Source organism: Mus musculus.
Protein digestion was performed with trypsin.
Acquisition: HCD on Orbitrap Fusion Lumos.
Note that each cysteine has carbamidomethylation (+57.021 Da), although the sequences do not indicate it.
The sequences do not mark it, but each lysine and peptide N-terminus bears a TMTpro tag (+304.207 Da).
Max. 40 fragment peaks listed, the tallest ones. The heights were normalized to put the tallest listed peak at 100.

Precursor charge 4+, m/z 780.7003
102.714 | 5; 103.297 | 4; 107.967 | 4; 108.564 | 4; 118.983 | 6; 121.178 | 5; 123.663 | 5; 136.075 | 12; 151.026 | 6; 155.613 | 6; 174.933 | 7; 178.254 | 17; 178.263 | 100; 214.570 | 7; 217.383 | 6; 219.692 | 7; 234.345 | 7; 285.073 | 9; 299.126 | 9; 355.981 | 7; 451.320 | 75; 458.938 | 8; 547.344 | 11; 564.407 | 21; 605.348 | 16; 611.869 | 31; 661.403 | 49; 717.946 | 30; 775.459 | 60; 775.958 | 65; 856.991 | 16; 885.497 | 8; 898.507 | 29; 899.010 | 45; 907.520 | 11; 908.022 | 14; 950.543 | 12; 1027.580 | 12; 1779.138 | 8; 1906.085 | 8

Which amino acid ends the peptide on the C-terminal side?
K (lysine).

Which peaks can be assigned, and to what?
136.075 is imm. Y, 451.320 is y1, 547.344 is b5++, 564.407 is y2, 611.869 is b6++, 661.403 is b7++, 717.946 is b8++, 775.459 is b9++, 775.958 is b9++ iso1, 856.991 is b10++, 898.507 is b11-H2O++, 899.010 is b11-NH3++, 907.520 is b11++, 908.022 is b11++ iso1, 950.543 is y5, 1027.580 is b14-NH3++

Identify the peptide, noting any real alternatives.
KLGADEVIDYTLGSVEEQLK
P(correct): 99%

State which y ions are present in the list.
y1, y2 and y5.

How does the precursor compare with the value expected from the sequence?
That is an error of +4.4 ppm, since the calculated m/z is 780.6969.

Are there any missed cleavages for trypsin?
1 (after K1).

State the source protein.
NAD(P)H oxidoreductase RTN4IP1, mitochondrial (Rtn4ip1, Q924D0), residues 246 to 265.